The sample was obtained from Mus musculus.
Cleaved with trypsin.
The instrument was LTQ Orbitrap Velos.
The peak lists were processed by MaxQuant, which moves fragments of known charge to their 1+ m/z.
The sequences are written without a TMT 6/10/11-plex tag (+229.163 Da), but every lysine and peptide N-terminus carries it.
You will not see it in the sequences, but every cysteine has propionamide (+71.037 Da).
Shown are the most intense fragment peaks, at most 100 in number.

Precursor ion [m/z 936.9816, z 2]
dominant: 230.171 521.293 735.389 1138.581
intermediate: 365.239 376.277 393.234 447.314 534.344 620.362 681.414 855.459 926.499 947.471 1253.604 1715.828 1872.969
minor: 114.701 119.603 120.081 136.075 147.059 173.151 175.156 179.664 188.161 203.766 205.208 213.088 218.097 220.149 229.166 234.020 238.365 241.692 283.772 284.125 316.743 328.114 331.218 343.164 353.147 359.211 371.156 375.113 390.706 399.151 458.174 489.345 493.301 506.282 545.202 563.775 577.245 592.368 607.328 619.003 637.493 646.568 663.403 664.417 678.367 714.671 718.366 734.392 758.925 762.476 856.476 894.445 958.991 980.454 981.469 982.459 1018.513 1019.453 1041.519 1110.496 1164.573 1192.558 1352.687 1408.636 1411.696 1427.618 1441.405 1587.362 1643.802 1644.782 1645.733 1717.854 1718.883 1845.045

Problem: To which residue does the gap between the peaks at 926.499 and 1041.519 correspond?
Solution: Observed 115.020, residue mass 115.027, matched to aspartate (D).

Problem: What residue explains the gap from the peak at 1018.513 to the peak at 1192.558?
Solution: The difference is 174.045, which corresponds to cysteine (C) with propionamide, residue mass 174.046.

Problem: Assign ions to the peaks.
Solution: 376.277 y1, 447.314 y2, 534.344 y3, 681.414 y4, 855.459 y5, 926.499 y6, 1041.519 y7, 1138.581 y8, 1253.604 y9, 393.234 b1, 521.293 b2, 620.362 b3, 735.389 b4, 947.471 b6, 1018.513 b7, 1192.558 b8, 663.403 y4-H2O, 718.366 b4-NH3, 1408.636 b10-H2O, 365.239 a1, 493.301 a2, 592.368 a3, 1872.969 parent, 213.088 int DP, 284.125 int PDA, 328.114 int DPD, 343.164 int QVD, 399.151 int DPDA, 458.174 int PDAC, 120.081 immonium F, 136.075 immonium Y, 230.171 whole tag

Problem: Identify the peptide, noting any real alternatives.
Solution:
1. YQVDPDACFSAK	99%

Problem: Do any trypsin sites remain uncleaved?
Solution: Zero.

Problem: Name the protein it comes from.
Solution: Non-selective voltage-gated ion channel VDAC1 (Vdac1, Q60932), residues 238 to 249.

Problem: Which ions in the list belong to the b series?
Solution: b1, b2, b3, b4, b6, b7 and b8.

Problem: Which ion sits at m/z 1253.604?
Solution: Identity of m/z 1253.604: y9 - the last 9 residues (DPDACFSAK), charge 1+.